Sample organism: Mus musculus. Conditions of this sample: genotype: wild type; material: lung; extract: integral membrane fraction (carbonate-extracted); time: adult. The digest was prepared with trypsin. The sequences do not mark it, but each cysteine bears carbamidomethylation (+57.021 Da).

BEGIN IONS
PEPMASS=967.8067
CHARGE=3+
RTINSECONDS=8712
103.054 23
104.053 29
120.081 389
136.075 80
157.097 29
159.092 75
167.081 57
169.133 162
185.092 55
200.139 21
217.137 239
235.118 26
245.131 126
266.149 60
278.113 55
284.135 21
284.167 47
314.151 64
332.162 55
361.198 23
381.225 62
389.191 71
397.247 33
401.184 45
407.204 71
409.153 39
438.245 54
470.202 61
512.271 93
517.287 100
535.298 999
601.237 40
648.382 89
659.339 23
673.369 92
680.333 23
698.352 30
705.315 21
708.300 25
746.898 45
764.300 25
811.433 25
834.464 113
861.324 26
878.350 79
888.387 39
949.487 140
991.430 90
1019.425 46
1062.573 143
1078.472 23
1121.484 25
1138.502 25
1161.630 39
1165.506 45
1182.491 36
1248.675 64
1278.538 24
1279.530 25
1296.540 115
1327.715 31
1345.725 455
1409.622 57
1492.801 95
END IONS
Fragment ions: 284.17 [y(2) +HK], 381.23 [y(3) +P], 438.25 [y(4) +G], 535.30 [y(5) +P], 648.38 [y(6) +I], 834.46 [y(7) +W], 949.49 [y(8) +D], 1062.57 [y(9) +L], 1161.63 [y(10) +V], 1248.68 [y(11) +S], 1345.73 [y(12) +P], 673.37 [y(12)++], 1492.80 [y(13) +F], 746.90 [y(13)++], 245.13 [b(2) +IM], 332.16 [b(3) +S], 888.39 [b(8)], 1019.43 [b(9) +M], 1182.49 [b(10) +Y], 1296.54 [b(11) +N], 1409.62 [b(12) +I], 1327.72 [y(12)-H2O], 314.15 [b(3)-H2O], 401.18 [b(4)-H2O], 1278.54 [b(11)-H2O], 217.14 [a(2)], 991.43 [a(9)], 157.10 [internal SP-CO], 167.08 [internal SP-H2O], 185.09 [internal SP], 235.12 [internal PH], 278.11 [internal YN], 389.19 [internal PGPH], 397.25 [internal PSVL], 409.15 [internal MYN], 470.20 [internal PWGE], 512.27 [internal PSVLD], 698.35 [internal PSVLDW], 104.05 [M immonium], 120.08 [F immonium], 136.08 [Y immonium], 159.09 [W immonium]
Sequence: IMSSPWGEMYNIFPSVLDWIPGPHK (99%)
Molecular formula: C137H197N31O35S2; Calculated mass: 2900.4030 Da; Share of listed intensity explained: 83%; Bond coverage: 18 of 24; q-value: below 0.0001; Source protein: Cytochrome P450 2F2 (Cyp2f2, P33267); Precursor neutral mass: 2900.398 Da; Residues whose order the peaks leave open: I1-M2, S4-E8, H24-K25